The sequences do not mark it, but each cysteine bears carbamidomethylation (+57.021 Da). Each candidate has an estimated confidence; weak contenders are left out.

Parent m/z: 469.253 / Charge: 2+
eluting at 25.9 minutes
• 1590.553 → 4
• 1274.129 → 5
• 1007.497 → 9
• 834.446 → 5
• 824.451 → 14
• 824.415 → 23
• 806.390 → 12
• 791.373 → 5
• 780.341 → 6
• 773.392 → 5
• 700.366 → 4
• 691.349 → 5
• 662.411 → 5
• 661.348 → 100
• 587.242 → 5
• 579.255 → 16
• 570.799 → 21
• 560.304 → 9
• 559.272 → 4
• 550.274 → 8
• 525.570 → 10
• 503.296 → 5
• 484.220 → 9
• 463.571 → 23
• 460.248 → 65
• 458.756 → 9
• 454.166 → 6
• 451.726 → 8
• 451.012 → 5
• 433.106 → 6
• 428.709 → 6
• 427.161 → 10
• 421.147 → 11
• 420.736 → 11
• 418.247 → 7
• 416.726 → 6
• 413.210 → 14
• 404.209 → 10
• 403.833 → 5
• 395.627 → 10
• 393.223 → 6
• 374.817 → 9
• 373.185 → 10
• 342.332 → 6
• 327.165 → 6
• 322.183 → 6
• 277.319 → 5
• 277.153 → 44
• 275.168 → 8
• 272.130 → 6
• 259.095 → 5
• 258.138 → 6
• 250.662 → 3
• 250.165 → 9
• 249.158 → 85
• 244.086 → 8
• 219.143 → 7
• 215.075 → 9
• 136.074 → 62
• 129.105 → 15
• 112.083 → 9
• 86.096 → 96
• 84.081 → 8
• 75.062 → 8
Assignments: [(661.348, "y6"), (86.096, "L/I immonium"), (249.158, "a2"), (460.248, "prec-18^2+"), (136.074, "Y immonium"), (277.153, "b2"), (824.415, "y7"), (806.390, "y7-18"), (560.304, "y5"), (275.168, "y2"), (84.081, "K-17 immonium"), (773.392, "b7-18")]
Best hit: LYTGDLQK
Reliability: probable, 95%
Also possible: nothing close
Modified residues: none | Molecular formula: C42H68N10O14 | Monoisotopic mass: 936.4916 Da | Intensity explained: 55% | Measured neutral mass: 936.491 Da | Stretches of unproven order: G4-L6, Q7-K8

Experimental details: Source organism: Morus alba. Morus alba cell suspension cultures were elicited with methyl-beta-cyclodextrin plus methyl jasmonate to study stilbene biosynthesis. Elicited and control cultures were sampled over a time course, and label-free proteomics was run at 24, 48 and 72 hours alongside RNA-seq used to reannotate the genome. The sample: material: suspension culture cells; extract: total protein, phenol extraction, tryptic digest; time: 48 h. The proteins had been digested by trypsin. The mass spectrometer used was 6550 iFunnel Q-TOF LC/MS, with CID as the fragmentation method.